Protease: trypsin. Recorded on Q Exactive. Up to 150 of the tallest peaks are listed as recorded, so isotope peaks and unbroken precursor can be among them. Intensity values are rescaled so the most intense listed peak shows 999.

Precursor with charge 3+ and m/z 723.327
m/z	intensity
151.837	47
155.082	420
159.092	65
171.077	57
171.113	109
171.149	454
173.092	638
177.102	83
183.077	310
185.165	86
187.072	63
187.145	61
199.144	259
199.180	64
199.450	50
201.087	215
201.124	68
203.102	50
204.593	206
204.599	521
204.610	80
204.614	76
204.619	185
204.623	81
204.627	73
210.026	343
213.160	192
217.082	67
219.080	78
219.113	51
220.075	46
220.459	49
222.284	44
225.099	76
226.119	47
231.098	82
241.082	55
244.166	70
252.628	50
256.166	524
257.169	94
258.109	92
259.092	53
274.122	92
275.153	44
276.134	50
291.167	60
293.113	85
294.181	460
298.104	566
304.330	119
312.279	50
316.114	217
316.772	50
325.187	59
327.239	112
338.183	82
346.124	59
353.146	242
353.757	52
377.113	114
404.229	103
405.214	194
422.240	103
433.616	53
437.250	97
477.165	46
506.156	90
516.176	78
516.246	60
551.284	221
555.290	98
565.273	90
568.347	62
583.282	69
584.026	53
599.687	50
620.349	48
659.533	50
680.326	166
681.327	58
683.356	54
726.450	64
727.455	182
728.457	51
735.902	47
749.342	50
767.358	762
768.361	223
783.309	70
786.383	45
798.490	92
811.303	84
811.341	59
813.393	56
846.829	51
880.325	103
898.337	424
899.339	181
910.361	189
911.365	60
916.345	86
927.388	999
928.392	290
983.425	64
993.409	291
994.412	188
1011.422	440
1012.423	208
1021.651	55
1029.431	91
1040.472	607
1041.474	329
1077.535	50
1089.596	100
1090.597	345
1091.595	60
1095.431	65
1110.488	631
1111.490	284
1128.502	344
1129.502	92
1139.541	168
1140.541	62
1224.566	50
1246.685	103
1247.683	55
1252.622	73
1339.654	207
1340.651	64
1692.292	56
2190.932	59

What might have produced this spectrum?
{"EADMSGTHSLVIC(+57.02)SEEQFK": "99%"}

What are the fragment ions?
m/z 173.092: a2
m/z 183.077: b2-H2O
m/z 185.165: int. LV-CO
m/z 187.072: int. AD
m/z 201.087: b2
m/z 201.124: int. SL
m/z 213.160: int. LV
m/z 217.082: int. SE
m/z 219.080: int. MS
m/z 225.099: int. HS
m/z 231.098: int. EE-CO
m/z 241.082: int. EE-H2O
m/z 258.109: int. EQ
m/z 259.092: int. EE
m/z 274.122: int. IC(+57.02)
m/z 276.134: int. QF
m/z 294.181: y2
m/z 298.104: b3-H2O
m/z 316.114: b3
m/z 338.183: int. HSL
m/z 346.124: int. SEE
m/z 377.113: int. C(+57.02)SE
m/z 404.229: y3-H2O
m/z 405.214: y3-NH3
m/z 422.240: y3
m/z 437.250: int. HSLV
m/z 506.156: int. C(+57.02)SEE
m/z 516.176: b5-H2O
m/z 551.284: y4
m/z 680.326: y5
m/z 681.327: y5 isotope
m/z 749.342: y6-H2O
m/z 767.358: y6
m/z 768.361: y6 isotope
m/z 811.303: b8-H2O
m/z 898.337: b9-H2O
m/z 899.339: b9-H2O isotope
m/z 910.361: y7-NH3
m/z 911.365: y7-NH3 isotope
m/z 916.345: b9
m/z 927.388: y7
m/z 928.392: y7 isotope
m/z 1029.431: b10
m/z 1040.472: y8
m/z 1041.474: y8 isotope
m/z 1110.488: b11-H2O
m/z 1111.490: b11-H2O isotope
m/z 1128.502: b11
m/z 1129.502: b11 isotope
m/z 1139.541: y9
m/z 1140.541: y9 isotope
m/z 1252.622: y10
m/z 1339.654: y11
m/z 1340.651: y11 isotope

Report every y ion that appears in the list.
y2, y3, y4, y5, y6, y7, y8, y9, y10 and y11.

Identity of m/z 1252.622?
The peak at m/z 1252.622 is y10: the last 10 residues (LVICSEEQFK), charge 1+.

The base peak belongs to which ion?
The signal at m/z 927.388 corresponds to y7, namely the last 7 residues (CSEEQFK), charge 1+.

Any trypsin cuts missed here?
Missed sites: 0.